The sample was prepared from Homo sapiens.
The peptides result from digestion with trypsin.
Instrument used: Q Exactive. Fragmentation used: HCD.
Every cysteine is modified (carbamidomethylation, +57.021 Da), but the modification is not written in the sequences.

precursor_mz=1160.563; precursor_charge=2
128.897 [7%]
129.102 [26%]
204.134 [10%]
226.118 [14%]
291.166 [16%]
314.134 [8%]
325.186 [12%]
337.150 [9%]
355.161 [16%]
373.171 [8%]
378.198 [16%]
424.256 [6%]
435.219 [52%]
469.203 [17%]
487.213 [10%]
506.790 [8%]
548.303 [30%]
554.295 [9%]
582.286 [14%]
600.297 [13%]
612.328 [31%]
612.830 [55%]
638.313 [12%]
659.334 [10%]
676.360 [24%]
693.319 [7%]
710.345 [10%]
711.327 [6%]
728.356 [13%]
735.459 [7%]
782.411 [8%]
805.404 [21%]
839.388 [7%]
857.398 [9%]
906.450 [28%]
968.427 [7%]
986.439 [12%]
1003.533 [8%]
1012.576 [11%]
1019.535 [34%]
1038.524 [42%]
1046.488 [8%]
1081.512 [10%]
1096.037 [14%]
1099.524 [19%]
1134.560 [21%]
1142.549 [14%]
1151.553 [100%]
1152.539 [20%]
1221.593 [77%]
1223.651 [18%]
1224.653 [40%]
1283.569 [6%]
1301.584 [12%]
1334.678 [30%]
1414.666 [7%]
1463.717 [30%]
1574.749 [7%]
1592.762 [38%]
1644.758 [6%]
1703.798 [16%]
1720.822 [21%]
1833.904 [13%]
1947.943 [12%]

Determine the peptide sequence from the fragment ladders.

Precursor (2+) at m/z 1160.563: neutral mass 2319.111 Da.

y series (read from the C-terminus; start 19.018, water plus a proton):
y2 204.134: +185.116 = a gap (could be G + K, in either order)
y3 291.166: +87.032 = S
y4 378.198: +87.032 = S
y5 435.219: +57.021 = G
y6 548.303: +113.084 = L/I
y7 676.360: +128.057 = Q
y8 805.404: +129.044 = E
y9 906.450: +101.046 = T
y10 1019.535: +113.085 = L/I
y11 1134.560: +115.025 = D
y12 1221.593: +87.033 = S
y13 1334.678: +113.085 = L/I
y14 1463.717: +129.039 = E
y15 1592.762: +129.045 = E
y16 1720.822: +128.060 = Q
y17 1833.904: +113.082 = L/I
y18 1947.943: +114.039 = N
Step from the final y ion to the whole peptide (MH+): 372.18 = a mass that would fit W + W

b series, N-terminal residue first, counted from a proton (1.007):
b 373.171: +372.164 = a mass that would fit W + W
b 487.213: +114.042 = N
b 600.297: +113.084 = L/I
b 728.356: +128.059 = Q
b 857.398: +129.042 = E
b 986.439: +129.041 = E
b 1099.524: +113.085 = L/I
b 1301.584: +202.060 = a gap (could be A + M, or D + S, in either order)
b 1414.666: +113.082 = L/I
b 1644.758: +230.092 = a gap (could be E + T, or M + V, in either order)

From these steps alone: [372.164 Da]NLQEELSDLTEQLGSS[185.116 Da]. I and L are not distinguished.

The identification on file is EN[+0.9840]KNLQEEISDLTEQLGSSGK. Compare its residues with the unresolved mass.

- EN[+0.9840]K: calculated 372.164, observed 372.164
- GK: calculated 185.116, observed 185.116
Whole peptide: calculated 2319.108 Da, measured 2319.111.

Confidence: almost certain
What each peak is:
129.102,y1-H2O
204.134,y2
291.166,y3
355.161,b3-H2O
373.171,b3
378.198,y4
435.219,y5
469.203,b4-H2O
487.213,b4
548.303,y6
582.286,b5-H2O
600.297,b5
659.334,y7-NH3
676.360,y7
710.345,b6-H2O
711.327,b6-NH3
728.356,b6
805.404,y8
839.388,b7-H2O
857.398,b7
906.450,y9
968.427,b8-H2O
986.439,b8
1019.535,y10
1038.524,y19++
1081.512,b9-H2O
1096.037,y20++
1099.524,b9
1134.560,y11
1151.553,precursor-H2O++
1221.593,y12
1283.569,b11-H2O
1301.584,b11
1334.678,y13
1414.666,b12
1463.717,y14
1574.749,y15-H2O
1592.762,y15
1644.758,b14
1703.798,y16-NH3
1720.822,y16
1833.904,y17
1947.943,y18